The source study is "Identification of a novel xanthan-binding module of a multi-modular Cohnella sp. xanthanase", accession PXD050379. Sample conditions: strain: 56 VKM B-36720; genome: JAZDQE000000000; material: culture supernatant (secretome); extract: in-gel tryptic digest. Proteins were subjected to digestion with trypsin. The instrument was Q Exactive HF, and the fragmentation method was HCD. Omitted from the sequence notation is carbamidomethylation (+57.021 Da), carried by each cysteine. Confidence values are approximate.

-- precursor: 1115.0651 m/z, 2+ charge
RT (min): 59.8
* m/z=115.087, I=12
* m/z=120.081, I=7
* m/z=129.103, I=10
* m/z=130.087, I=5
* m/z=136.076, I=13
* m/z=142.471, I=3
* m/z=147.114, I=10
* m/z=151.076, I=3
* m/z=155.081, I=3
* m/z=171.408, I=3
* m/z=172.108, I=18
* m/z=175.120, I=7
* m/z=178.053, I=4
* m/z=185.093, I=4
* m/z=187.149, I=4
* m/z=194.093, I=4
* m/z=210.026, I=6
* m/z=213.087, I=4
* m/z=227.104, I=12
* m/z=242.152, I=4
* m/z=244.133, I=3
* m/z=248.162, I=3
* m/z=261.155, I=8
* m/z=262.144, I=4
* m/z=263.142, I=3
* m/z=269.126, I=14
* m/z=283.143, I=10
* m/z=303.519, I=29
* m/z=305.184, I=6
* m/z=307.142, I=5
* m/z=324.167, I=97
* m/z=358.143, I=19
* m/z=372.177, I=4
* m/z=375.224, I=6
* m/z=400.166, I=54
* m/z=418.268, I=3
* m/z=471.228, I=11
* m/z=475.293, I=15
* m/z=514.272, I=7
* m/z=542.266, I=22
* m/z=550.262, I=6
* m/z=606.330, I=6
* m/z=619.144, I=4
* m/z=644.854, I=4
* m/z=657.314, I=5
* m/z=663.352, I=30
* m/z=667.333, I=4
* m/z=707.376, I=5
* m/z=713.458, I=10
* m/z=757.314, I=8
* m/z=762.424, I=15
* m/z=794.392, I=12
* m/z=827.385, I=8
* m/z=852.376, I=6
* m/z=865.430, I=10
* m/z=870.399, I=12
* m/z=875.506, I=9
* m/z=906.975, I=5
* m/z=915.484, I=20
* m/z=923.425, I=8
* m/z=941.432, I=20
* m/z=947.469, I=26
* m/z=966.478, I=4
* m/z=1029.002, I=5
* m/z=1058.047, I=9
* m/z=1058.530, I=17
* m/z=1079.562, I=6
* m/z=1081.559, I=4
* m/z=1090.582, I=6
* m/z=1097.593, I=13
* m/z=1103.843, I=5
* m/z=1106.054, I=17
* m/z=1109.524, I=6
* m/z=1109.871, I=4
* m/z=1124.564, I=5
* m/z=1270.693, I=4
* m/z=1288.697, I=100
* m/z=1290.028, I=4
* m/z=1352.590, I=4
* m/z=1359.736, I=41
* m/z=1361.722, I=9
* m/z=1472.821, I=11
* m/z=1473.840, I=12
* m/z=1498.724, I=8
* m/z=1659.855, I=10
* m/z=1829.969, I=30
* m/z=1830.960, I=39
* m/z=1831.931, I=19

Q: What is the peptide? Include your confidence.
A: GGPGMPEMLAPTSQIVGMGLGTK (99%)

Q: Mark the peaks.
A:
147.114 y1 +K
248.162 y2 +T
305.184 y3 +G
418.268 y4 +L
475.293 y5 +G
606.330 y6 +M
663.352 y7 +G
762.424 y8 +V
875.506 y9 +I
1288.697 y13
644.854 y13²⁺
1359.736 y14 +A
1472.821 y15 +L
1829.969 y18 +PEM
915.484 y18²⁺
1058.047 y21²⁺ +PGM
269.126 b4
400.166 b5 +M
757.314 b8 +PEM
870.399 b9 +L
941.432 b10 +A
129.103 y1-H2O
130.087 y1-NH3
1270.693 y13-H2O
906.975 y18-NH3²⁺
194.093 b3-H2O
852.376 b9-H2O
923.425 b10-H2O
1106.054 prec-H2O²⁺
155.081 internal-GP
227.104 internal-PE
242.152 internal-QI
358.143 internal-MPE
471.228 internal-PEML
542.266 internal-PEMLA
1830.960 y18 M+1

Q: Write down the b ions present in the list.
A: b4, b5, b8, b9 and b10.

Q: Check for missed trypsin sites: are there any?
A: None.

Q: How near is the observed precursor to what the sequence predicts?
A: theoretical_mz=1115.0574; error=+6.9 ppm.